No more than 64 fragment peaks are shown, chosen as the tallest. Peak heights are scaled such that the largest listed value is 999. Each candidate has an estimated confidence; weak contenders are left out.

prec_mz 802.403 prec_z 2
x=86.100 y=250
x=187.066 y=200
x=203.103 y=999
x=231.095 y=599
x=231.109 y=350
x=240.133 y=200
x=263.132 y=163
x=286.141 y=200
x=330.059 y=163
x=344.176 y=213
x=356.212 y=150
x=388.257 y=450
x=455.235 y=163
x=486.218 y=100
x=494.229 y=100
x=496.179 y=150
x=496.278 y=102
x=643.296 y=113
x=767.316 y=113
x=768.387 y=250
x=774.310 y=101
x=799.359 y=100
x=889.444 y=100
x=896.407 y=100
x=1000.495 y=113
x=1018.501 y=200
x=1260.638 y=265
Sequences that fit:
  TEIIEESEGEVAGIK - fairly confident
Monoisotopic mass: 1602.7988 Da; Cleavages seen: 4 of 14; Order not shown by the fragments: T1-E2, I4-E5, E6-V11, A12-K15
Annotated peaks: 203.103 [a2], 231.095 [b2], 286.141 [int GEV], 344.176 [b3], 388.257 [y4], 1000.495 [y10-H2O], 1018.501 [y10], 1260.638 [y12]

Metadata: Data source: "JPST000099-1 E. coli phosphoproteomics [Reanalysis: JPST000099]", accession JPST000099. The sample derives from Escherichia coli. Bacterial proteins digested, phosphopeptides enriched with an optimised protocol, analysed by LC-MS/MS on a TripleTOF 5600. Sample conditions: extract: phosphopeptide enrichment. The sample was digested using trypsin. Spectra were acquired on TripleTOF 5600.